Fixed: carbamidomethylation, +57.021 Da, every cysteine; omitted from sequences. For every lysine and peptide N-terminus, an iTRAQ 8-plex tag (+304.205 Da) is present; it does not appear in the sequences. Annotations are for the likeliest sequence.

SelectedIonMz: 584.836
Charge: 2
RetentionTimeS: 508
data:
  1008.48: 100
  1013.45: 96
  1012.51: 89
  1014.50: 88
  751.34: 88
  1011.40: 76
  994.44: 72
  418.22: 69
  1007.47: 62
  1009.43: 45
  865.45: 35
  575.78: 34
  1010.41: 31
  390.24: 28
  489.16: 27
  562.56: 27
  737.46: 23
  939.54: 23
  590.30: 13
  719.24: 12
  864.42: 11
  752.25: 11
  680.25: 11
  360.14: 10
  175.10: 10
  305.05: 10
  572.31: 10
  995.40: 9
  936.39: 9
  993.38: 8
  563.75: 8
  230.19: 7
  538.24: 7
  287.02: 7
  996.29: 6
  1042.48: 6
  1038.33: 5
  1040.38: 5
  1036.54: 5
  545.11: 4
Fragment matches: 175.10 (y(1)); 287.02 (y(2)-NH3); 390.24 (a(1)); 418.22 (b(1)); 489.16 (b(2)); 572.31 (b(3)-H2O); 575.78 (precursor-H2O^2); 590.30 (b(3)); 680.25 (y(5)); 737.46 (b(4)); 751.34 (y(6)); 752.25 (y(6) 13C); 865.45 (b(5)); 994.44 (b(6)); 995.40 (b(6) 13C)
Top hit: IATFQER - 99%
PTMs: only the fixed ones
Calculated monoisotopic mass: 1167.6555 Da
Intensity explained: 37%
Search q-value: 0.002
Protein's organism: Saccharomyces cerevisiae
Measured neutral mass: 1167.657 Da

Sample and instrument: organism=Saccharomyces cerevisiae. The study presents a quality control platform for isobaric-tag (TMTpro) quantification built on a Triple Knock-Out yeast digest standard, in which knockout channels reveal ratio compression from ion interference. Labelled standard digests are acquired with different acquisition methods to compare interference and instrument performance. The peptides come from proteins digested with trypsin. Fragmented using CID. MS2 resolution: low (0.5 m/z tolerance).